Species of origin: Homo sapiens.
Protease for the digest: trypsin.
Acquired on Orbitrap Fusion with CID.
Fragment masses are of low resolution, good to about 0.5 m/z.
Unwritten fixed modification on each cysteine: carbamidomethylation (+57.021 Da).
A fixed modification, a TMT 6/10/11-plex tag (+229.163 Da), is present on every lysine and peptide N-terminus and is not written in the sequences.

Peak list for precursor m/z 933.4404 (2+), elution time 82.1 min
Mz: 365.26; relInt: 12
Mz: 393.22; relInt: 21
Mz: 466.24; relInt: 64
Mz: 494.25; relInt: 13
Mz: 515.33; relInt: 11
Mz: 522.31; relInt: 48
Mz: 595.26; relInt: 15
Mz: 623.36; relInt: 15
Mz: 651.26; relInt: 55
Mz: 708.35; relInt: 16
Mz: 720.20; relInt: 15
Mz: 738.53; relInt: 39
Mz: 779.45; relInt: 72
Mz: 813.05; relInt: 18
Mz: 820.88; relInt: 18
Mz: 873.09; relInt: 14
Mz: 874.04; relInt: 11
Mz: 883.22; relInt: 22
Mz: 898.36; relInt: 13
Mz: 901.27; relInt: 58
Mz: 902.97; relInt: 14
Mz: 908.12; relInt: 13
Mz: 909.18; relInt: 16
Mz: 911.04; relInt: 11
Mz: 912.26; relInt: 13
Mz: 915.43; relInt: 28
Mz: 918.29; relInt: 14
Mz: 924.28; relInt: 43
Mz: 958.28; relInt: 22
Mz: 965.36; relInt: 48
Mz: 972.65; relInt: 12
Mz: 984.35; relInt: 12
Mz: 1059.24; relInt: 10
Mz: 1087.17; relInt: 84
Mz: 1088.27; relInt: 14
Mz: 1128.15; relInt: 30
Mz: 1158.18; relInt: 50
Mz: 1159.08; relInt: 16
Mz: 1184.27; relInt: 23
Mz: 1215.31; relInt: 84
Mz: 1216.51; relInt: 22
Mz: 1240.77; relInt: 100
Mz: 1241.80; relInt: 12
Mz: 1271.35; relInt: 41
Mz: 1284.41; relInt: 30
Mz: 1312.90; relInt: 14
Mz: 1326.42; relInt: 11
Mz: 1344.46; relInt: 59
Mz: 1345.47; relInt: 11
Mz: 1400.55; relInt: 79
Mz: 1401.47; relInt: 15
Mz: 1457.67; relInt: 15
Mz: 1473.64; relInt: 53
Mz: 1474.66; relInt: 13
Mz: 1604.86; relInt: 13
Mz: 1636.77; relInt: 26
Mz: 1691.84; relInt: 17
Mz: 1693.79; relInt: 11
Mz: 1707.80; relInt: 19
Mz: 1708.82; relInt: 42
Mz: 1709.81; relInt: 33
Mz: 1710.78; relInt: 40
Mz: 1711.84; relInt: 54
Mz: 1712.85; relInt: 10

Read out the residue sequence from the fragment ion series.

Precursor m/z = 933.4404, charge = 2+, neutral mass = 1864.866 Da.

Stepping through the y ions from the C-terminus, beginning from water plus a proton (19.018):
y? 466.24: +447.22 = residues left unassigned
y? 595.26: +129.02 = E
y? 708.35: +113.09 = L/I
y? 779.45: +71.10 = A
y? 908.12: +128.67 = E
y? 965.36: +57.24 = G
y? 1128.15: +162.79 = Y
y? 1215.31: +87.16 = S
y? 1344.46: +129.15 = E
y? 1473.64: +129.18 = E
Step from the final y ion to the whole peptide (MH+): 392.23 = Y with the terminal +229.16

With a proton (1.007) as the starting point, the b ladder from the N-terminus reads:
b1 393.22: +392.21 = Y with the terminal +229.16
b2 522.31: +129.09 = E
b3 651.26: +128.95 = E
b4 738.53: +87.27 = S
b5 901.27: +162.74 = Y
b6 958.28: +57.01 = G
b7 1087.17: +128.89 = E
b8 1158.18: +71.01 = A
b9 1271.35: +113.17 = L/I
b10 1400.55: +129.20 = E
b11 1457.67: +57.12 = G
b12 1604.86: +147.19 = F
b13 1691.84: +86.98 = S
Going from the last b ion to the whole peptide (MH+ minus water): 156.02 = R

The peptide assignment is YEESYGEALEGFSR, for which the calculated mass is 1864.868 Da. Telling L from I takes more than these masses.

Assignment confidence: firm
Fragment matches: a1 (365.26); b1 (393.22); y4 (466.24); a2 (494.25); b2 (522.31); y5 (595.26); a3 (623.36); b3 (651.26); y6 (708.35); b4-H2O (720.20); b4 (738.53); y7 (779.45); b5-H2O (883.22); b5 (901.27); y8 (908.12); precursor-H2O++ (924.28); b6 (958.28); y9 (965.36); b7 (1087.17); b7 M+1 (1088.27); y10 (1128.15); b8 (1158.18); b8 M+1 (1159.08); y11 (1215.31); y11 M+1 (1216.51); b9 (1271.35); y12-H2O (1326.42); y12 (1344.46); y12 M+1 (1345.47); b10 (1400.55); b10 M+1 (1401.47); b11 (1457.67); y13 (1473.64); y13 M+1 (1474.66); b12 (1604.86); b13 (1691.84)